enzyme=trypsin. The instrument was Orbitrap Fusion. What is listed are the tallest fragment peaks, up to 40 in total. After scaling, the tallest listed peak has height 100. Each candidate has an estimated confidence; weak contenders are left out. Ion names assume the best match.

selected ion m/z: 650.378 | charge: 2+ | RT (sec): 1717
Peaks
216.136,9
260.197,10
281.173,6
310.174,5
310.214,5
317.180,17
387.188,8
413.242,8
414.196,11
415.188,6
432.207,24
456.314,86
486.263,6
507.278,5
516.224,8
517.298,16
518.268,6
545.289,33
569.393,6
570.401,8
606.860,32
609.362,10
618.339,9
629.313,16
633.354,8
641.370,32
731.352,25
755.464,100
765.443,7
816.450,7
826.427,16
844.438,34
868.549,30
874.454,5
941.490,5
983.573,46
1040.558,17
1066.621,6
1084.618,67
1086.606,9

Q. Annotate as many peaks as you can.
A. {"260.197": "y(2) +LK", "456.314": "y(4) +PV", "569.393": "y(5) +I", "755.464": "y(7) +GE", "868.549": "y(8) +I", "983.573": "y(9) +D", "1084.618": "y(10) +T", "606.860": "y(11)²⁺ +K", "216.136": "b(2) +SK", "317.180": "b(3) +T", "432.207": "b(4) +D", "545.289": "b(5) +I", "731.352": "b(7) +GE", "844.438": "b(8) +I", "941.490": "b(9) +P", "1040.558": "b(10) +V", "1066.621": "y(10)-H2O", "414.196": "b(4)-H2O", "826.427": "b(8)-H2O", "517.298": "a(5)", "641.370": "precursor-H2O²⁺", "387.188": "int TDIG"}

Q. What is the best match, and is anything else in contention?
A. SKTDIGEIPVLK (0.99)